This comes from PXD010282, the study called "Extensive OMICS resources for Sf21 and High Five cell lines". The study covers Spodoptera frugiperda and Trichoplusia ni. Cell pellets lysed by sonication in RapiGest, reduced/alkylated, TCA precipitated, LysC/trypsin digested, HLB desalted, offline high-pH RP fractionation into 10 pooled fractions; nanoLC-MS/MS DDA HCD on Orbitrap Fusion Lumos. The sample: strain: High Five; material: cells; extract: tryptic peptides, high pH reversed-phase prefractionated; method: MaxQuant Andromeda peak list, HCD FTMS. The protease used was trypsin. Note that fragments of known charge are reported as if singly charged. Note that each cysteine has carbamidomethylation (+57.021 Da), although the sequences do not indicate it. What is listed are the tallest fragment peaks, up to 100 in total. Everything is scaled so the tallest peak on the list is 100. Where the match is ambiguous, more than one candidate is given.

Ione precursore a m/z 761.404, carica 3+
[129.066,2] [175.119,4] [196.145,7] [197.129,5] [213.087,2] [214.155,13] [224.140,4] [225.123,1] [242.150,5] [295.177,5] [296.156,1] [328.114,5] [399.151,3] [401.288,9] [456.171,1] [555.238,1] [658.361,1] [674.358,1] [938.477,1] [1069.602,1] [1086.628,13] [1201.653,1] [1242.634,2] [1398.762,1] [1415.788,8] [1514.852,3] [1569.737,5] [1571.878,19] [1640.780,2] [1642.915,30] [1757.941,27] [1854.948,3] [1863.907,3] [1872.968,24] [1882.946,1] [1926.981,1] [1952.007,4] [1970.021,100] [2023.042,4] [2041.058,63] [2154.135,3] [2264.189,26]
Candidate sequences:
1. QIAPDDAGVTLDALRETDLLR - 0.99
Modifications: none | Formula: C97H164N28O35 | Share of listed intensity explained: 87% | Bonds covered: 13 of 20 | Protein match: Plastin-3 (LOC113498282, A0A7E5W093) | Protein positions: 318-338
Fragment assignments: 1970.021 = y18; 2041.058 = y19; 1642.915 = y15; 1757.941 = y16; 1872.968 = y17; 1571.878 = y14; 1086.628 = y9; 214.155 = a2; 401.288 = y3; 1415.788 = y12; 242.150 = b2; 328.114 = int PDD; 295.177 = b3-H2O; 1952.007 = y18-H2O; 2023.042 = y19-H2O; 175.119 = y1; 224.140 = b2-H2O; 1514.852 = y13; 1863.907 = b18-H2O; 2154.135 = y20; 1854.948 = y17-H2O; 399.151 = int APDD; 213.087 = int PD; 129.066 = int AG; 225.123 = b2-NH3; 1069.602 = y9-NH3; 1398.762 = y12-NH3; 456.171 = int PDDAG; 1201.653 = y10; 555.238 = int PDDAGV